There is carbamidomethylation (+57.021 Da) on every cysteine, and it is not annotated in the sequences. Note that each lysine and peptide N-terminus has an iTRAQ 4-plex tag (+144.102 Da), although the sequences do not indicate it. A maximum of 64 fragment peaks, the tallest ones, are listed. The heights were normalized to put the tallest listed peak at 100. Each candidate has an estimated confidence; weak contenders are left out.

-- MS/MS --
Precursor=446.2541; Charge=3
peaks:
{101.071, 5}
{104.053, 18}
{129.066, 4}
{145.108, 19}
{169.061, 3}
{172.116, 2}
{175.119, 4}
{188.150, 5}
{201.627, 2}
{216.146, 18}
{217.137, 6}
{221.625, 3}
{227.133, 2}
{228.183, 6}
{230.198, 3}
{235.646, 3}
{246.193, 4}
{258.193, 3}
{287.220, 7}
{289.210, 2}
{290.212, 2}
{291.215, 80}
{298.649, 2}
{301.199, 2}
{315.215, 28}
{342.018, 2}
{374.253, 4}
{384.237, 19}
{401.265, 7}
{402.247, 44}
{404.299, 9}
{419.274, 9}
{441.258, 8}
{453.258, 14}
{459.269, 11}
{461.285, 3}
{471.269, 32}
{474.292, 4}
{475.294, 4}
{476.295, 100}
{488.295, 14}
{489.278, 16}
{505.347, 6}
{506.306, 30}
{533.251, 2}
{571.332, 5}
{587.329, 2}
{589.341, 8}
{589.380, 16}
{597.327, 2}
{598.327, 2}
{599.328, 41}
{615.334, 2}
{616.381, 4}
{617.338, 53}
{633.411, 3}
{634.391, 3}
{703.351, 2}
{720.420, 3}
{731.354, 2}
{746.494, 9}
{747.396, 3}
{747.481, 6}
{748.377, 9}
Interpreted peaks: immonium Q 101.071; immonium M 104.053; whole tag 145.108; a1 188.150; y2-NH3++ 201.627; b1 216.146; a2 287.220; y1 291.215; b2 315.215; a3 374.253; b3-H2O 384.237; y2-H2O 401.265; b3 402.247; y2 419.274; y3-NH3 459.269; a4 461.285; b4-H2O 471.269; y3 476.295; b4 489.278; a5 589.341; y4 589.380; b5-H2O 599.328; b5 617.338; y5 720.420; b6-NH3 731.354; b6 748.377
Suggested sequence: AVSSQMIGQK
Confidence: very strong, 99%
Other contenders: none
Monoisotopic mass: 1335.7424 Da | Precursor error: -1.4 ppm | Bond coverage: 9 of 9 | From protein: Succinate--CoA ligase [ADP-forming] subunit beta, mitochondrial (Sucla2, Q9Z2I9) | Protein positions: 130-139 | Order not fixed by the main ion series: none

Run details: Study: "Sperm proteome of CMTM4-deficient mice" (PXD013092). The sample analysed here came from Mus musculus. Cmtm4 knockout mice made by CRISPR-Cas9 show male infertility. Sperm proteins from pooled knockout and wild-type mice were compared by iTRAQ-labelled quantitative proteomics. Protein cleavage by trypsin. Instrument: Q Exactive.